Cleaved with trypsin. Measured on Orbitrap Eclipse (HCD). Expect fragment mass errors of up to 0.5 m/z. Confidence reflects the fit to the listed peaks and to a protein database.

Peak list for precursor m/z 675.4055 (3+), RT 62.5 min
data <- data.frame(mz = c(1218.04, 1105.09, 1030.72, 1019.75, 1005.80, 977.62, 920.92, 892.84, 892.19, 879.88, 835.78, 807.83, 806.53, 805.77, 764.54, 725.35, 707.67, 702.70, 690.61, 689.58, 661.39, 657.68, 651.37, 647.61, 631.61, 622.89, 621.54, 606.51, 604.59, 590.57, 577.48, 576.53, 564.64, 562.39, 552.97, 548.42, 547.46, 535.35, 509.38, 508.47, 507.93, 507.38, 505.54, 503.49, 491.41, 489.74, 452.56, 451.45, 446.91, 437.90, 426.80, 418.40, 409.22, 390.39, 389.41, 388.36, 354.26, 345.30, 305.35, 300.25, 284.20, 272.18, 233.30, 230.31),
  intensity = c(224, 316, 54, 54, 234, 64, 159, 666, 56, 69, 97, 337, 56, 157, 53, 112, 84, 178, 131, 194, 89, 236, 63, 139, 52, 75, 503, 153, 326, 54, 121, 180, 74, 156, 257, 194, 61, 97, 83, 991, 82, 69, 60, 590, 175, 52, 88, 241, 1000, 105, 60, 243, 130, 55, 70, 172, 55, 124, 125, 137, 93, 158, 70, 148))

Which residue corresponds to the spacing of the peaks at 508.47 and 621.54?
The separation is 113.07, consistent with leucine or isoleucine (L/I) at residue mass 113.08.

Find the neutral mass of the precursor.
Evaluating 3 × (m/z − 1.00728) gives 2023.195 Da.

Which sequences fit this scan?
[TMTpro]-TEATQGLVLWIGK[TMTpro]
How sure: very strong

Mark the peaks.
y1 +K[TMTpro]	451.45
y2 +G	508.47
y3 +I	621.54
y4 +W	807.83
y5 +L	920.92
y6 +V	1019.75
b3 +[TMTpro]-TEA	606.51
b4 +T	707.67
b5 +Q	835.78
b6 +G	892.84
b6²⁺	446.91
b7 +L	1005.80
b7²⁺	503.49
b8 +V	1105.09
b8²⁺	552.97
b9 +L	1218.04
b10²⁺ +W	702.70
y3-NH3	604.59
b4-H2O	689.58
y1 iso1	452.56
y2 iso1	509.38